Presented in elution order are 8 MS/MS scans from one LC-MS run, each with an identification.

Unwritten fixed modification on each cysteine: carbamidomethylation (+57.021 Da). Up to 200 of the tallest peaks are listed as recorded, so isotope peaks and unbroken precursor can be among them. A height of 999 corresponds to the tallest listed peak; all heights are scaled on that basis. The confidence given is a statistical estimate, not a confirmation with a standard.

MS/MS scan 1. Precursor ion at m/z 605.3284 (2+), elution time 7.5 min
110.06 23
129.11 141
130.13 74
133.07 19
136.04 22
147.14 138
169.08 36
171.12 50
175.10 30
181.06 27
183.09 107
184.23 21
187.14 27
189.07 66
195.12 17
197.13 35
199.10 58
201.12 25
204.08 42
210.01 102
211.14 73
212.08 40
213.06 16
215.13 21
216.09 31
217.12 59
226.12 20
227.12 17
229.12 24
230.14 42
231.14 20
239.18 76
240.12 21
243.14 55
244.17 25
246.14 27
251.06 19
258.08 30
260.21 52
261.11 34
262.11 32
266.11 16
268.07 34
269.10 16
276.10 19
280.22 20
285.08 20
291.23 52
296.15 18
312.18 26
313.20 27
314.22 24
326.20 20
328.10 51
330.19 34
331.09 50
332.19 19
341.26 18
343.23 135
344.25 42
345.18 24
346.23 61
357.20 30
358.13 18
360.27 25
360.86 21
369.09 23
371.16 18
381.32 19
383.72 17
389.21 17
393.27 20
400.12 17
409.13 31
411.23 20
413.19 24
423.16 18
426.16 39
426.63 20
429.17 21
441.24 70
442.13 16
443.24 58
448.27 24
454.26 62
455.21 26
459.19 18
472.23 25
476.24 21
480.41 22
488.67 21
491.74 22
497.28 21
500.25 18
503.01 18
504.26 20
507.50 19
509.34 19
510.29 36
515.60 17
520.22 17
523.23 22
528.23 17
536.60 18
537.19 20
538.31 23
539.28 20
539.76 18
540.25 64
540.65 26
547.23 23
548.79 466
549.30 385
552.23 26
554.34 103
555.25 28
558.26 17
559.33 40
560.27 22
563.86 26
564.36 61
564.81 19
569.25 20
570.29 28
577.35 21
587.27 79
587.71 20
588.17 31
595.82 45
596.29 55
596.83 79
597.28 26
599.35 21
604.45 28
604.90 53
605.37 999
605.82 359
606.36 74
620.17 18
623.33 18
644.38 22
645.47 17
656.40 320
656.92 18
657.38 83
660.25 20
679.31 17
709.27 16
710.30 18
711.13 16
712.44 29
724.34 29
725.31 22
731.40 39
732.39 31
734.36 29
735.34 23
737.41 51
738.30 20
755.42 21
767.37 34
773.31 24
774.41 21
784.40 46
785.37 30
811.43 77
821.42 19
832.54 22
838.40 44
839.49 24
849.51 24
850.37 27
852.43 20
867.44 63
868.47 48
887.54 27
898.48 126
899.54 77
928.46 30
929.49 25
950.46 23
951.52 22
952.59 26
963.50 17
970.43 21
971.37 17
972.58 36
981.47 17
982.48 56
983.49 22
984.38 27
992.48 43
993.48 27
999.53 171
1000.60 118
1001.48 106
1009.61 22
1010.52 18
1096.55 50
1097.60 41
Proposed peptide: LPTNQPSEPVK 99%
Calculated mass: 1208.6401 Da
Matched intensity: 28%
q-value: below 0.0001
Precursor neutral mass: 1208.642 Da
Fragment annotation:
147.14 y1
246.14 y2
343.23 y3
472.23 y4
559.33 y5
656.40 y6
784.40 y7
898.48 y8
999.53 y9
1096.55 y10
548.79 y10++
211.14 b2
312.18 b3
426.16 b4
554.34 b5
867.44 b8
129.11 y1-H2O
454.26 y4-H2O
982.48 y9-NH3
850.37 b8-NH3
183.09 a2
596.29 parent-H2O++
555.25 b5 13C
785.37 y7 13C
899.54 y8 13C
983.49 y9-NH3 13C
1000.60 y9 13C
1097.60 y10 13C

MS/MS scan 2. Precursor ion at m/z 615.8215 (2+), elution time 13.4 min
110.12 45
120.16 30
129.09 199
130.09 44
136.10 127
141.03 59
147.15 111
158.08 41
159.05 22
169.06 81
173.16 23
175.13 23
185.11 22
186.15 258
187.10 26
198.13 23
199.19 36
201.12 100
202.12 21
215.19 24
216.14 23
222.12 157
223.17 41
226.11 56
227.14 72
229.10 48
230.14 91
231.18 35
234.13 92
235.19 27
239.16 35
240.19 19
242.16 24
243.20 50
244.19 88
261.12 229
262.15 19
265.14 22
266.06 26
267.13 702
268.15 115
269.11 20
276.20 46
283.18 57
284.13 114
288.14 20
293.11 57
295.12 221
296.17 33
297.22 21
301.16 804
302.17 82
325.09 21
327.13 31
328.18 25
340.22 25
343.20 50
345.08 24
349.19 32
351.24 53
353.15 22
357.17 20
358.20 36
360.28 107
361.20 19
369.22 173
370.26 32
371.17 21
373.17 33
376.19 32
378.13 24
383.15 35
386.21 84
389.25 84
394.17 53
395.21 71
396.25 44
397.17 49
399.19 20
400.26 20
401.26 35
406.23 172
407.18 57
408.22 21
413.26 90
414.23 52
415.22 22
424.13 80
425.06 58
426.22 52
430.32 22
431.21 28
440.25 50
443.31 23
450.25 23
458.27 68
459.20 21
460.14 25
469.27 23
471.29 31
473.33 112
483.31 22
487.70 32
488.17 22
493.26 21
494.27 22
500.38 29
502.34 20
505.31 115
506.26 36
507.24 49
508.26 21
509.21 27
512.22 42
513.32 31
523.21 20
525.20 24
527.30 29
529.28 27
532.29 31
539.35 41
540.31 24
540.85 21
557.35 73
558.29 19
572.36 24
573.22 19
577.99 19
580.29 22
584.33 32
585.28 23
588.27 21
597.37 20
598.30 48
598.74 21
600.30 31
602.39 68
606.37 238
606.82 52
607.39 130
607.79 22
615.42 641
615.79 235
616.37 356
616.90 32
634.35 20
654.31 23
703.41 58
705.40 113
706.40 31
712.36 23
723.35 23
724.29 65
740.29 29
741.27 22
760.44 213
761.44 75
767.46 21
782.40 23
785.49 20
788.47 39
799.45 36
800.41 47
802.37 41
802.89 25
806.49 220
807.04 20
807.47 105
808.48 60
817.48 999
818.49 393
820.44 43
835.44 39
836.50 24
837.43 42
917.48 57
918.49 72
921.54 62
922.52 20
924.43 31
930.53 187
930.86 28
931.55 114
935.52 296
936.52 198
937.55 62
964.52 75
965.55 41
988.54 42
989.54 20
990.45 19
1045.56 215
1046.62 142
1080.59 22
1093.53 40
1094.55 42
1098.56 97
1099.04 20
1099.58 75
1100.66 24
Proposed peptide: ANDLGGTELVNK 99%
Calculated mass: 1229.6252 Da
Matched intensity: 32%
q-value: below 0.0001
Precursor neutral mass: 1229.628 Da
Fragment annotation:
147.15 y1
261.12 y2
360.28 y3
473.33 y4
602.39 y5
703.41 y6
760.44 y7
817.48 y8
930.53 y9
1045.56 y10
186.15 b2
301.16 b3
471.29 b5
129.09 y1-H2O
244.19 y2-NH3
799.45 y8-H2O
169.06 b2-NH3
284.13 b3-NH3
397.17 b4-NH3
740.29 b8-H2O
158.08 a2
386.21 a4
361.20 y3 13C
761.44 y7 13C
818.49 y8 13C
1046.62 y10 13C

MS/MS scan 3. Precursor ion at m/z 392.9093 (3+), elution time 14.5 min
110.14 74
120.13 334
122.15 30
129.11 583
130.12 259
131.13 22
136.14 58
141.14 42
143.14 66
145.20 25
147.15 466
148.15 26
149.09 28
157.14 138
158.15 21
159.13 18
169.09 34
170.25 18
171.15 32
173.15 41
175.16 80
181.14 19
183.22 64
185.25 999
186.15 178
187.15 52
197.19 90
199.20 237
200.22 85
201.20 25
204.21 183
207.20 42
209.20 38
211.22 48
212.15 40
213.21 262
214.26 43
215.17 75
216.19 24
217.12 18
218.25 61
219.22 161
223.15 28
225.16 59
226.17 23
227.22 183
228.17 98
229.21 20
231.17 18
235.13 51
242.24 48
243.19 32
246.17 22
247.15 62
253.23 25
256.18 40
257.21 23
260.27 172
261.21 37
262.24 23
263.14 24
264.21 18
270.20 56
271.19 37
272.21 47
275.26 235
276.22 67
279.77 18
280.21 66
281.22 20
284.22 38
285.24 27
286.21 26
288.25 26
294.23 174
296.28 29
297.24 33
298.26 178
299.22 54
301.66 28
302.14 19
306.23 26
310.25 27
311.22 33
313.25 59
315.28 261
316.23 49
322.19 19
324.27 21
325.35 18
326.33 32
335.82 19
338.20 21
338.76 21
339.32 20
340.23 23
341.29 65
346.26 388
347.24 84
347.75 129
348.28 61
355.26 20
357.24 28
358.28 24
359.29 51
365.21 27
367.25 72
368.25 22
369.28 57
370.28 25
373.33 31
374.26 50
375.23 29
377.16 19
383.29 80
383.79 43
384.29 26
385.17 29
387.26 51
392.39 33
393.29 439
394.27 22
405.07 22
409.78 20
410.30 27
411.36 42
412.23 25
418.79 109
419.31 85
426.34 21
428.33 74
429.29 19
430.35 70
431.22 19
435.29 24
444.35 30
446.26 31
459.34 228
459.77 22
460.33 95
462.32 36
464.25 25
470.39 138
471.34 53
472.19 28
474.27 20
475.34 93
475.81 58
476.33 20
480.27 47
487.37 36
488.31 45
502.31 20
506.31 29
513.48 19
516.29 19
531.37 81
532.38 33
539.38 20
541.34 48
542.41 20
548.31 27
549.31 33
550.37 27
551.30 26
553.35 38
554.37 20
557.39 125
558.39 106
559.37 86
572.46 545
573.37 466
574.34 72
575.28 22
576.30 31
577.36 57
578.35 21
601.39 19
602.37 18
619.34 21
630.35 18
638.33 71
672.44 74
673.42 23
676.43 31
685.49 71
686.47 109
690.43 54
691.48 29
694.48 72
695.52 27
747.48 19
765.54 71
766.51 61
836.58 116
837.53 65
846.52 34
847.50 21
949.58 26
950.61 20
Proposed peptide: AGVIAAHSPIIK 99%
Calculated mass: 1175.7026 Da
Matched intensity: 19%
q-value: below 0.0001
Precursor neutral mass: 1175.706 Da
Fragment annotation:
147.15 y1
260.27 y2
373.33 y3
470.39 y4
557.39 y5
694.48 y6
347.75 y6++
765.54 y7
383.29 y7++
836.58 y8
418.79 y8++
949.58 y9
475.34 y9++
129.11 b2
341.29 b4
459.34 b10++
110.14 Imm-H
471.34 y4 13C
695.52 y6 13C
837.53 y8 13C

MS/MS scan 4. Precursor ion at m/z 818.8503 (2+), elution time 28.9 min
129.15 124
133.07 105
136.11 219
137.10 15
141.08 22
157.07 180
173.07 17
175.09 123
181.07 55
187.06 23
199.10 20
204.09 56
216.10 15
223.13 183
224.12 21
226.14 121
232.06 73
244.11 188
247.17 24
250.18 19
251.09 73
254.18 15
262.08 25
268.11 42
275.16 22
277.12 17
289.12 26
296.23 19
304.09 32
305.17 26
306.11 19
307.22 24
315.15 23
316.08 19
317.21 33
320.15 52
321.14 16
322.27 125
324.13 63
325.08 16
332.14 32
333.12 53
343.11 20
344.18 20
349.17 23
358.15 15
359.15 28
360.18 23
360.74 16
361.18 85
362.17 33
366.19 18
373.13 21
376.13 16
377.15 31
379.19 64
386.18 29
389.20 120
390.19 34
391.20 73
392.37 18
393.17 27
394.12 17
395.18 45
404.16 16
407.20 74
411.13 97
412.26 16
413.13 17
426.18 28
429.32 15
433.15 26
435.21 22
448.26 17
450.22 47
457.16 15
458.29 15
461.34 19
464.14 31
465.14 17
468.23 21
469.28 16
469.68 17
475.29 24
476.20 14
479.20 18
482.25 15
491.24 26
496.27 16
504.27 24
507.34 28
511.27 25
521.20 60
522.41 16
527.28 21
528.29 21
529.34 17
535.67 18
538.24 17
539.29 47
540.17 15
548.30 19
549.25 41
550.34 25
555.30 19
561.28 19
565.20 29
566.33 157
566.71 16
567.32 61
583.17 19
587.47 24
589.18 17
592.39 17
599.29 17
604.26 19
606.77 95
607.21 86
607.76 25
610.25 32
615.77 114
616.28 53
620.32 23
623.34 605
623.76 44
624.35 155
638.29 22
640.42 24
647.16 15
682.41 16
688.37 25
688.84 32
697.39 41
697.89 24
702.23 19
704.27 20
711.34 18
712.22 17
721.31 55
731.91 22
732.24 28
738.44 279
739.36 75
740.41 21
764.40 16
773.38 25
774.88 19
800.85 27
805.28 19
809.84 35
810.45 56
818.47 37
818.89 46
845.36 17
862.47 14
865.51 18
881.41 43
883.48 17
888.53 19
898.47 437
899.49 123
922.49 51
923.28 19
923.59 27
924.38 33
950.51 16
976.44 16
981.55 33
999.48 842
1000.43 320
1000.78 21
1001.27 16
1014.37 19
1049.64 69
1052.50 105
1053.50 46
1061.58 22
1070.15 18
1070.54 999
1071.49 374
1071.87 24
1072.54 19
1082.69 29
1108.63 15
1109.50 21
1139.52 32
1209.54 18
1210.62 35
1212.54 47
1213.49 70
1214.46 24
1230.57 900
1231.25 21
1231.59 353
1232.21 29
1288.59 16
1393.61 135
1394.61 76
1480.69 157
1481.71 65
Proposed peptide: GVSYCATCDGPFFR 99%
Calculated mass: 1635.6810 Da
Matched intensity: 55%
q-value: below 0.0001
Precursor neutral mass: 1635.686 Da
Fragment annotation:
175.09 y1
322.27 y2
566.33 y4
623.34 y5
738.44 y6
898.47 y7
999.48 y8
1070.54 y9
1230.57 y10
615.77 y10++
1393.61 y11
1480.69 y12
157.07 b2
244.11 b3
407.20 b4
567.32 b5
638.29 b6
981.55 y8-H2O
1052.50 y9-H2O
1212.54 y10-H2O
1213.49 y10-NH3
606.77 y10-H2O++
226.14 b3-H2O
389.20 b4-H2O
620.32 b6-H2O
129.15 a2
379.19 a4
539.29 a5
610.25 a6
136.11 Imm-Y
390.19 b4-H2O 13C
1000.43 y8 13C
1214.46 y10-NH3 13C
1394.61 y11 13C
1481.71 y12 13C

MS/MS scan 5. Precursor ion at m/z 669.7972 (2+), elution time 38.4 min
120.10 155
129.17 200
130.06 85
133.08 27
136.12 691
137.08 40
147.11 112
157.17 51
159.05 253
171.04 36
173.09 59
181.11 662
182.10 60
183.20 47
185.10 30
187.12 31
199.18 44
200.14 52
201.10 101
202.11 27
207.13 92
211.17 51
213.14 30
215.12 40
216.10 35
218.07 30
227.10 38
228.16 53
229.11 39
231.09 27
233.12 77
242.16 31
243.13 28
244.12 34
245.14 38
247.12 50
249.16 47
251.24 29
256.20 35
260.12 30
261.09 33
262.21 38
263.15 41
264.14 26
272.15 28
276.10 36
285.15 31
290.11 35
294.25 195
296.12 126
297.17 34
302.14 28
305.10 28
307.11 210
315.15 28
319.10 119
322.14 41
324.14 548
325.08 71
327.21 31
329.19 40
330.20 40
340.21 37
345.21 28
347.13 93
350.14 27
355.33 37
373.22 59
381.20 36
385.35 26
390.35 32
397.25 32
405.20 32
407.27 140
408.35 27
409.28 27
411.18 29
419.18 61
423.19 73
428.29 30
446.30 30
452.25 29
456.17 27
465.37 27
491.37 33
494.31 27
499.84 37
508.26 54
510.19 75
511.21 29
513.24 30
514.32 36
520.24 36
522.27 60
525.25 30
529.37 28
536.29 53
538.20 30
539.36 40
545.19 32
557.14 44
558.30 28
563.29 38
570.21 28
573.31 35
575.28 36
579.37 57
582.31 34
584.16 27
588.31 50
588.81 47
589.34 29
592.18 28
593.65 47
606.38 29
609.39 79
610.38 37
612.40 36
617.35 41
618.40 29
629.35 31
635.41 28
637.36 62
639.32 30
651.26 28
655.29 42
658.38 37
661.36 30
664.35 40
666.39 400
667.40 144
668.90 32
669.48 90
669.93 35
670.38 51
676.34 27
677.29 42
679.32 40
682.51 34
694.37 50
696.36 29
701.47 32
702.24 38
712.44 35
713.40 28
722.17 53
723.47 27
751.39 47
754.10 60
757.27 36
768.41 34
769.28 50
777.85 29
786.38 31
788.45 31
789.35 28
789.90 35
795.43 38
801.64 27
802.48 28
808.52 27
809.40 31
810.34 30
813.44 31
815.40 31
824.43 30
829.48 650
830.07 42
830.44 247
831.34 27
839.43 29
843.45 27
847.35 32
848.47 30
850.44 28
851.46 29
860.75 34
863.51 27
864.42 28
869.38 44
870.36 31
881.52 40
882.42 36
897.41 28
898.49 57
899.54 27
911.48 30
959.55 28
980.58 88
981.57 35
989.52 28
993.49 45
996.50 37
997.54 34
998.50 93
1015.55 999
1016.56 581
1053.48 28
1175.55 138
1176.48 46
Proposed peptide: YCWYGSDIFK 99%
Calculated mass: 1337.5751 Da
Matched intensity: 39%
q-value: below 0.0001
Precursor neutral mass: 1337.580 Da
Fragment annotation:
147.11 y1
294.25 y2
407.27 y3
522.27 y4
609.39 y5
666.39 y6
829.48 y7
1015.55 y8
1175.55 y9
324.14 b2
510.19 b3
129.17 y1-H2O
998.50 y8-NH3
307.11 b2-NH3
655.29 b4-H2O
296.12 a2
120.10 Imm-F
159.05 Imm-W
408.35 y3 13C
511.21 b3 13C
610.38 y5 13C
667.40 y6 13C
1016.56 y8 13C
1176.48 y9 13C

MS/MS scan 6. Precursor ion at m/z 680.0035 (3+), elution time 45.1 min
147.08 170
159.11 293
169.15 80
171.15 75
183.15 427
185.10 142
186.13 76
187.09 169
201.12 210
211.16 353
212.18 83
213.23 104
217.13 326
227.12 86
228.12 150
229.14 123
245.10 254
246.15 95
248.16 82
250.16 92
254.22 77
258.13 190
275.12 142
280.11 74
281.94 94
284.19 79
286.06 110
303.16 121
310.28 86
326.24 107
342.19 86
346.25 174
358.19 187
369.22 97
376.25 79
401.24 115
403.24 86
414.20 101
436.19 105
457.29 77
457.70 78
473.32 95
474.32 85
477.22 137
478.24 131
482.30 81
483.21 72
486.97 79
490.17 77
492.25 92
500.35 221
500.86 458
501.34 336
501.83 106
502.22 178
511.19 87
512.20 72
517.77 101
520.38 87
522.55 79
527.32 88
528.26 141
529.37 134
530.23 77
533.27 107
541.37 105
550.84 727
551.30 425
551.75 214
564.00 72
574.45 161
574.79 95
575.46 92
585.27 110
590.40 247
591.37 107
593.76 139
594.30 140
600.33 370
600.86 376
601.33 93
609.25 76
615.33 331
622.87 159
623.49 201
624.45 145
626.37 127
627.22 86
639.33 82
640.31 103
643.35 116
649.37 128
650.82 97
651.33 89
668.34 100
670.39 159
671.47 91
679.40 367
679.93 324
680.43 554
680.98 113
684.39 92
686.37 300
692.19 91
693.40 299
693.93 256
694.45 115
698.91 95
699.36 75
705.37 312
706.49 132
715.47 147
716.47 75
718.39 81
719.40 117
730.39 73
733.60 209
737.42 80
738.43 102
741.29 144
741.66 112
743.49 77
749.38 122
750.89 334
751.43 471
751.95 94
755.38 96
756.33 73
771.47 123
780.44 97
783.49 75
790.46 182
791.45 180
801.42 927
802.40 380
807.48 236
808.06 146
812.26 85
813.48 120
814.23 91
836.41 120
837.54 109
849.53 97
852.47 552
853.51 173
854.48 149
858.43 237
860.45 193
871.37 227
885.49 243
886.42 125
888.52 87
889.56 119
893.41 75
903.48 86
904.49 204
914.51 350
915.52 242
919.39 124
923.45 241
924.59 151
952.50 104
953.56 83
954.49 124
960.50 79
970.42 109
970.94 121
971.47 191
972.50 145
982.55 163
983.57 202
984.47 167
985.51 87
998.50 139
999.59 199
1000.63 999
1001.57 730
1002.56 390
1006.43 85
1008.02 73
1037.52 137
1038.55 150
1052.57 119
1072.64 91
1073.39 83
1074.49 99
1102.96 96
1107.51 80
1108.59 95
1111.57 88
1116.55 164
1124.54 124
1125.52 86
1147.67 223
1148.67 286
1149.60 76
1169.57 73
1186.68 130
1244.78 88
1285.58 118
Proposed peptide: TRDEIADLSNAFDLMAQK 99%
Calculated mass: 2036.9837 Da
Matched intensity: 18%
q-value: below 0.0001
Precursor neutral mass: 2036.989 Da
Fragment annotation:
147.08 y1
275.12 y2
346.25 y3
477.22 y4
590.40 y5
705.37 y6
852.47 y7
923.45 y8
1037.52 y9
1124.54 y10
615.33 b5
686.37 b6
801.42 b7
914.51 b8
457.70 b8++
501.34 b9++
1186.68 b11
783.49 b7-H2O
1169.57 b11-NH3
591.37 y5 13C
706.49 y6 13C
802.40 b7 13C
853.51 y7 13C
915.52 b8 13C
924.59 y8 13C
1125.52 y10 13C

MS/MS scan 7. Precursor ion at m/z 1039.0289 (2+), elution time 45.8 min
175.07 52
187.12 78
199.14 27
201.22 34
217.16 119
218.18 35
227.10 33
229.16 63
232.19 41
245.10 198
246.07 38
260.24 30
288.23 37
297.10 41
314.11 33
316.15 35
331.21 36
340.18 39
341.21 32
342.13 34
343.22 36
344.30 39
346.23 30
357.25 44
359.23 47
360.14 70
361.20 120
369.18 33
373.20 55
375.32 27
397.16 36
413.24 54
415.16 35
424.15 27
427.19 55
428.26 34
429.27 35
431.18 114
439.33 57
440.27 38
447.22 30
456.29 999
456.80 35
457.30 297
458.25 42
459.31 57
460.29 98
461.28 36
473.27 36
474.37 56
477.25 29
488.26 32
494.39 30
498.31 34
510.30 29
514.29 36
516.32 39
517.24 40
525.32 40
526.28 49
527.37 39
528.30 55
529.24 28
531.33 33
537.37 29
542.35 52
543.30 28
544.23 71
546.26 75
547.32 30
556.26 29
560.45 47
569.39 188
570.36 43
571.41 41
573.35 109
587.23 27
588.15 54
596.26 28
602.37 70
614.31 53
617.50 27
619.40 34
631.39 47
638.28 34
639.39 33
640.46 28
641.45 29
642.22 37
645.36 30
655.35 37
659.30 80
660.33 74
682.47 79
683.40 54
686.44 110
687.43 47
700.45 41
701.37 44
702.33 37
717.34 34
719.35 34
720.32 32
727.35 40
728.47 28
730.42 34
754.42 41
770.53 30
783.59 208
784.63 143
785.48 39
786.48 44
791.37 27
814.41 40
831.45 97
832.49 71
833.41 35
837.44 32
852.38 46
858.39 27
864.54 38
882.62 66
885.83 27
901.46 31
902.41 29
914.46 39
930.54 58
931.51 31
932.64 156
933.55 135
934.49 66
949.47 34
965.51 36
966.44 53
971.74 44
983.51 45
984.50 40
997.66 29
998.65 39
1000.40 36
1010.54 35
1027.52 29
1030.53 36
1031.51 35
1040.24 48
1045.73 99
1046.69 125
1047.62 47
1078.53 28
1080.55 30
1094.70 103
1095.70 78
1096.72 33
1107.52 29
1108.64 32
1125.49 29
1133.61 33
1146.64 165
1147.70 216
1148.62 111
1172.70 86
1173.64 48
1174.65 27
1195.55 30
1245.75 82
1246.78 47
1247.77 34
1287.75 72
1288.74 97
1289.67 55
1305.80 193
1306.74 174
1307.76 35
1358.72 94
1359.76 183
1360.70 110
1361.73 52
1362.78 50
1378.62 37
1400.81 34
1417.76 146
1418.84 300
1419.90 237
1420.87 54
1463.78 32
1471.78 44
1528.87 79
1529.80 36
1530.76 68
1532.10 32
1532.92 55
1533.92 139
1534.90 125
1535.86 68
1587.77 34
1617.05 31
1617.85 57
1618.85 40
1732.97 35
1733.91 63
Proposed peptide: LTCSSGLADSNWVILVEGR 90%
Calculated mass: 2076.0310 Da
Matched intensity: 11%
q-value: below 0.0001
Precursor neutral mass: 2076.043 Da
Fragment annotation:
175.07 y1
232.19 y2
361.20 y3
460.29 y4
573.35 y5
686.44 y6
1172.70 y10
1287.75 y11
1358.72 y12
1471.78 y13
1528.87 y14
375.32 b3
719.35 b7
1617.85 b15
357.25 b3-H2O
588.15 b6-H2O
701.37 b7-H2O
187.12 a2
461.28 y4 13C
687.43 y6 13C
1173.64 y10 13C
1529.80 y14 13C
1618.85 b15 13C

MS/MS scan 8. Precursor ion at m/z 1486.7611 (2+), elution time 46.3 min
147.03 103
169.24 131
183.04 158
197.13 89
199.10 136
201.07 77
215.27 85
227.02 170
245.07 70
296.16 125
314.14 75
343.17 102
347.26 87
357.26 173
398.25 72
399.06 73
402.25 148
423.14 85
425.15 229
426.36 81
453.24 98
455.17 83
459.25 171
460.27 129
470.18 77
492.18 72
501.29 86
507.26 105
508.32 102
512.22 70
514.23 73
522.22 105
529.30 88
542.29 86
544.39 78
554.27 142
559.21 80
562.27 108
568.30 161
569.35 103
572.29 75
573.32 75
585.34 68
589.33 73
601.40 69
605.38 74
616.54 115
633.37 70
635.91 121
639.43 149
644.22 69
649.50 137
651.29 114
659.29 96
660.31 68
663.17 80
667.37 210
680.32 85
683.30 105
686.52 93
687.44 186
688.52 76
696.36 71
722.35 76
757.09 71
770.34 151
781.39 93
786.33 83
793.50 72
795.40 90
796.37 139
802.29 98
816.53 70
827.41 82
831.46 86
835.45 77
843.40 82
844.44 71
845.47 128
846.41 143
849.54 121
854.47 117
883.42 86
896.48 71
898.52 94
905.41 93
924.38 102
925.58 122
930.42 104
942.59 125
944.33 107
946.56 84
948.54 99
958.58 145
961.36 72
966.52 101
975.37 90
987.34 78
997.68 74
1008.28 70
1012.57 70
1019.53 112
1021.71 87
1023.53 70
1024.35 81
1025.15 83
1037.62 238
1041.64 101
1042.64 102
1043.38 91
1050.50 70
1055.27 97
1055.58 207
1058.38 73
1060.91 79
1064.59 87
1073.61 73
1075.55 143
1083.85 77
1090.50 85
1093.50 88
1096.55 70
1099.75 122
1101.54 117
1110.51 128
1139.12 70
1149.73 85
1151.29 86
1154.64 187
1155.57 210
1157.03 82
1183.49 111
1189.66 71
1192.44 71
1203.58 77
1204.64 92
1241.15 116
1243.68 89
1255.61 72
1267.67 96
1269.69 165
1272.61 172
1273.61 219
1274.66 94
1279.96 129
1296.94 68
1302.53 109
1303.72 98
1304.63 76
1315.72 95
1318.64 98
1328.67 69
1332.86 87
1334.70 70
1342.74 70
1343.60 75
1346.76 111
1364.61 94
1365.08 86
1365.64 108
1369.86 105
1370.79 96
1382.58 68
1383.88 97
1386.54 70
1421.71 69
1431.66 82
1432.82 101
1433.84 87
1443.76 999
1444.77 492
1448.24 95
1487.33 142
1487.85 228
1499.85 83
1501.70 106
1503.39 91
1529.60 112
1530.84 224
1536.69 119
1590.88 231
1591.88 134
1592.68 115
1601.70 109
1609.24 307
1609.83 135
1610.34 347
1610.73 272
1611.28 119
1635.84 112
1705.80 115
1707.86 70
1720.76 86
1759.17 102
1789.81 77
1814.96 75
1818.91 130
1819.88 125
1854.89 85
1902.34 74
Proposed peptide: IPIEDVESTAVLDFPPTSSEGTADVAALK 99%
Calculated mass: 2971.4914 Da
Matched intensity: 22%
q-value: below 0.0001
Precursor neutral mass: 2971.508 Da
Fragment annotation:
147.03 y1
402.25 y4
501.29 y5
616.54 y6
687.44 y7
845.47 y9
1346.76 y14
1443.76 y15
722.35 y15++
1590.88 y16
1818.91 y18
453.24 b4
568.30 b5
667.37 b6
796.37 b7
883.42 b8
1055.58 b10
1154.64 b11
1267.67 b12
1328.67 y14-H2O
966.52 b9-H2O
1037.62 b10-H2O
639.43 a6
1705.80 y17 or b16-H2O
688.52 y7 13C
1444.77 y15 13C
1591.88 y16 13C
1819.88 y18 13C

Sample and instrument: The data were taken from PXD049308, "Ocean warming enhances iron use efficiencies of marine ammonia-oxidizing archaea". The sample was taken from Nitrosopumilus maritimus SCM1. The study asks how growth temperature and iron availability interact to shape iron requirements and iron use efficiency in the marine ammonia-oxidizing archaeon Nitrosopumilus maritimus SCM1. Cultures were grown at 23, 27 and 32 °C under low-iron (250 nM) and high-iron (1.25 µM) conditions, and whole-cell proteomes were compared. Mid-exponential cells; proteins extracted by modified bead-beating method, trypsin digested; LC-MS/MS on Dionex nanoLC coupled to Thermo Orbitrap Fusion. Sample conditions: strain: SCM1; material: whole cells; medium: trace metal clean medium with 1 mM ammonia. Proteolysis: trypsin. Instrument of acquisition: Orbitrap Fusion. Fragment masses are of low resolution, good to about 0.5 m/z.